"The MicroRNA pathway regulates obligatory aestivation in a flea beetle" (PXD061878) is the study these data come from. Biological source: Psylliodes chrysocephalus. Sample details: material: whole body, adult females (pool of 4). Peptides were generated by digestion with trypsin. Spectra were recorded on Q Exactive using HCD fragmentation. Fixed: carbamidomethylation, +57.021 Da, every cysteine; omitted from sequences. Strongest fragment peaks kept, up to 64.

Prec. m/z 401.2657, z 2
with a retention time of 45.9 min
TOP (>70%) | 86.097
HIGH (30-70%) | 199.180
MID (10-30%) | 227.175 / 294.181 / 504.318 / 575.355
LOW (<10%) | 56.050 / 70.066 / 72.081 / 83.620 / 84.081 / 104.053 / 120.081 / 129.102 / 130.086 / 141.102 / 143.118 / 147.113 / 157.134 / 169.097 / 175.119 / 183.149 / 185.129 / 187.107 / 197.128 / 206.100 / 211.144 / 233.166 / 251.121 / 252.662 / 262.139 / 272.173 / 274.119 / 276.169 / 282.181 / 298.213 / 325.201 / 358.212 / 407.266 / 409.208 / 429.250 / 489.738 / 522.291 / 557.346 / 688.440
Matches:
1. LLAPLFK (high)
Modified residues: none
Chemical formula: C41H68N8O8
Theoretical neutral mass: 800.5160 Da
Source protein: Eukaryotic translation initiation factor 4 gamma 3 (PSYICH_LOCUS8672, A0A9P0GFD5)
Observed mass: 800.517 Da
Stretches of unproven order: none
Assignments: 70.066 = P immonium | 84.081 = K-NH3 immonium | 86.097 = L/I immonium | 120.081 = F immonium | 129.102 = y1-H2O | 130.086 = y1-NH3 | 141.102 = int AP-CO | 147.113 = y1 | 157.134 = int LA-CO | 169.097 = int AP | 183.149 = int PL-CO | 185.129 = int LA | 199.180 = a2 | 211.144 = int PL | 227.175 = b2 | 252.662 = y4++ | 276.169 = y2-H2O | 282.181 = int LAP | 294.181 = y2 | 298.213 = b3 | 358.212 = int PLF | 407.266 = y3 | 429.250 = int APLF | 504.318 = y4 | 575.355 = y5 | 688.440 = y6